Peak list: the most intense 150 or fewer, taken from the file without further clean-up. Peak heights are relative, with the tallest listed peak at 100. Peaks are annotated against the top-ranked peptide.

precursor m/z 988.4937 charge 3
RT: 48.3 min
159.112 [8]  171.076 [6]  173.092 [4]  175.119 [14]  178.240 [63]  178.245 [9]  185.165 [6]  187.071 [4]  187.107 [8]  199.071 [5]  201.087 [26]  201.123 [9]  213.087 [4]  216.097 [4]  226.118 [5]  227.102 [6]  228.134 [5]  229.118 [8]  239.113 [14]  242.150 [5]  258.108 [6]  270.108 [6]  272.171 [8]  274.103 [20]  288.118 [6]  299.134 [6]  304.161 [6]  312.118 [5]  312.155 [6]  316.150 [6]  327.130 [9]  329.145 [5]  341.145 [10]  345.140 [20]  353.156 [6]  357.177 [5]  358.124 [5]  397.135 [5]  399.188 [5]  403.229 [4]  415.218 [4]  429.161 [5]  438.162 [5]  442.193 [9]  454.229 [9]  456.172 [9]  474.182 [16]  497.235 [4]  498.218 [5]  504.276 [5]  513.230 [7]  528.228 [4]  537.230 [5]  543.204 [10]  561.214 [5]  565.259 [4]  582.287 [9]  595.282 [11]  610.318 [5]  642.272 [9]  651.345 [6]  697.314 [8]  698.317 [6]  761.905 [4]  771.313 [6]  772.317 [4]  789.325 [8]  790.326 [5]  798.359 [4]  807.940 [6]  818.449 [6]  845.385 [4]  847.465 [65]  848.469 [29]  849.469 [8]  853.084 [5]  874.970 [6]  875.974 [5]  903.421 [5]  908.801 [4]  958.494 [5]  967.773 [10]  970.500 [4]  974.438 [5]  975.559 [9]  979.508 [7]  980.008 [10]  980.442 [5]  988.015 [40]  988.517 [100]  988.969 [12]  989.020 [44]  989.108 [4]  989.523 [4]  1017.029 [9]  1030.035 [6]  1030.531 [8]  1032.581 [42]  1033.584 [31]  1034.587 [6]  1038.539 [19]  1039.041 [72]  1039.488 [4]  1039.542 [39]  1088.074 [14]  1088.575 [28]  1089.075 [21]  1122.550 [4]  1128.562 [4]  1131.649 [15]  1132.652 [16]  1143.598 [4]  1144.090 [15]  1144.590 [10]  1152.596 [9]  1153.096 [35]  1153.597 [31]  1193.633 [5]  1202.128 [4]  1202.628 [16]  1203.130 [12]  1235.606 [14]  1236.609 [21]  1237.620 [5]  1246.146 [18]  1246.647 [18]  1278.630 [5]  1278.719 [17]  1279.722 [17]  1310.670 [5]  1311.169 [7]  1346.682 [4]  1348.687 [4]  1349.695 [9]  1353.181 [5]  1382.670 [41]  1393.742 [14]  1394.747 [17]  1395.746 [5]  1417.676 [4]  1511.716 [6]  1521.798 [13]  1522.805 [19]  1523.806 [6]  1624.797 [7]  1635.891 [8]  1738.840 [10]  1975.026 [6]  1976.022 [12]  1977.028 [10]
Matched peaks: 175.119 = y1 | 258.108 = internal-GEA | 270.108 = internal-AES-H2O | 274.103 = b3 | 288.118 = internal-AES | 304.161 = y2 | 316.150 = internal-ESV | 327.130 = b4-H2O | 341.145 = internal-PEN | 345.140 = b4 | 357.177 = internal-ENL | 403.229 = y3 | 415.218 = internal-SVEV | 442.193 = internal-TPEN | 454.229 = internal-PENL | 456.172 = b5-H2O | 474.182 = b5 | 504.276 = y4 | 543.204 = b6-H2O | 561.214 = b6 | 582.287 = internal-PENLQ | 642.272 = b7-H2O | 651.345 = y5 | 697.314 = internal-PENLQD | 698.317 = internal-PENLQD 13C | 771.313 = b8-H2O | 772.317 = b8-H2O 13C | 789.325 = b8 | 790.326 = b8 13C | 847.465 = y7 | 848.469 = y7 13C | 849.469 = y7 13C2 | 874.970 = y15++ | 975.559 = y8 | 979.508 = y17-NH3++ | 980.008 = y17-NH3++ 13C | 1030.035 = y18-NH3++ | 1030.531 = y18-NH3++ 13C | 1032.581 = y9 | 1033.584 = y9 13C | 1034.587 = y9 13C2 | 1038.539 = y18++ | 1088.074 = y19++ | 1088.575 = y19++ 13C | 1089.075 = y19++ 13C2 | 1131.649 = y10 | 1132.652 = y10 13C | 1143.598 = y20-H2O++ | 1144.090 = y20-NH3++ | 1144.590 = y20-NH3++ 13C | 1152.596 = y20++ | 1202.128 = y21++ | 1278.719 = y11 | 1279.722 = y11 13C | 1393.742 = y12 | 1394.747 = y12 13C | 1395.746 = y12 13C2 | 1521.798 = y13 | 1522.805 = y13 13C | 1523.806 = y13 13C2 | 1975.026 = y17 | 1976.022 = y17 13C | 1977.028 = y17 13C2
Possible identities:
#1 SGEAESVEVTPENLQDFVGKPVFTVER	99%
Mods: none; Chemical formula: C130H203N33O46; Calculated monoisotopic mass: 2962.4560 Da; Error: +1.1 ppm; Species: Homo sapiens; Termini: one end was not made by the enzyme; Residues the ladder does not order: S1-E3, P11-E12, N13-L14, P21-V22

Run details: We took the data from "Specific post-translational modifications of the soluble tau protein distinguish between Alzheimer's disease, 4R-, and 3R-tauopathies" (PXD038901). This one is from Homo sapiens. Conditions of this sample: material: post mortem brain cortex. Proteins were cut into peptides with trypsin. Spectra were acquired by HCD fragmentation; the instrument was Orbitrap Fusion Lumos.